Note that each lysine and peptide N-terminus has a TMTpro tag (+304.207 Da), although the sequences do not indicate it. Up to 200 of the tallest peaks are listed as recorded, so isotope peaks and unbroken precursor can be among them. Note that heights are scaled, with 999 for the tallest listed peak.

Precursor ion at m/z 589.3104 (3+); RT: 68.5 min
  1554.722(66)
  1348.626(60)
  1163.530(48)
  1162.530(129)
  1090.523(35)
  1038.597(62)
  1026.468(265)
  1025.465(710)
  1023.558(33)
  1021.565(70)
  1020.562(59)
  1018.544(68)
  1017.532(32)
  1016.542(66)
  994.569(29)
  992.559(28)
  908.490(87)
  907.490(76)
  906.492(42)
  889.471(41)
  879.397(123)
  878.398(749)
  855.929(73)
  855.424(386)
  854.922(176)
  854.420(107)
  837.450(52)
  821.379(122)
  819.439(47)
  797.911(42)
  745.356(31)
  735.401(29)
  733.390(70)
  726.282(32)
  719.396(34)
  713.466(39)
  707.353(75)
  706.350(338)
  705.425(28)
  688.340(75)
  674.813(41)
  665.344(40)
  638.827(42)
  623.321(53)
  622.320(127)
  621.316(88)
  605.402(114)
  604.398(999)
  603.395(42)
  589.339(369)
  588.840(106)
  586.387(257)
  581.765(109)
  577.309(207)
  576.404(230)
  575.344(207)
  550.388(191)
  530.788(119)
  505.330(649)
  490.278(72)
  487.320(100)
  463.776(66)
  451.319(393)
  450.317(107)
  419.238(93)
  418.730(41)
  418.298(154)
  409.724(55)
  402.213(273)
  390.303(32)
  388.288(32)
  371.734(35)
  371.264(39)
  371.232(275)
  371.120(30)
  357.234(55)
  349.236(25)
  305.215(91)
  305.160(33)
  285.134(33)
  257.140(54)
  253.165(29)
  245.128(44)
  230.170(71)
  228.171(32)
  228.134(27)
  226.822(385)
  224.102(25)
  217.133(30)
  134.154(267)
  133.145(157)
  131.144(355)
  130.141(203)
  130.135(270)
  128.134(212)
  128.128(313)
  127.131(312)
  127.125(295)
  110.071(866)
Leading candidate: LSVHFGDESAPFR (98%)
Modified residues: only the fixed ones; Molecular formula: C74[13C]7H121N19[15N]2O23; Monoisotopic mass: 1764.9120 Da; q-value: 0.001; Order not shown by the fragments: P11-R13
What each peak is: imm H 110.07 | reporter 127.13 | reporter 127.13 | reporter 128.13 | reporter 128.13 | reporter 130.14 | reporter 130.14 | reporter 131.14 | reporter 133.15 | reporter 134.15 | internal PF-CO 217.13 | internal PF 245.13 | internal HF-CO 257.14 | internal HF 285.13 | y2-NH3 305.16 | whole tag 305.22 | b4^2+ 371.23 | b4^2+ M+1 371.73 | a1 390.30 | y3-NH3 402.21 | b1 418.30 | y3 419.24 | b2-H2O 487.32 | y4 490.28 | b2 505.33 | b7^2+ 530.79 | a3 576.40 | y5 577.31 | y10^2+ 581.77 | b3-H2O 586.39 | b3 604.40 | b3 M+1 605.40 | b9^2+ 638.83 | b10-H2O^2+ 665.34 | y12^2+ 674.81 | y6-H2O 688.34 | y6 706.35 | y6 M+1 707.35 | y7 821.38 | y8 878.40 | y8 M+1 879.40 | y9 1025.47 | y9 M+1 1026.47 | y10 1162.53 | y10 M+1 1163.53 | y12 1348.63

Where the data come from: Digestion enzyme: trypsin. Acquisition instrument: Orbitrap Fusion Lumos.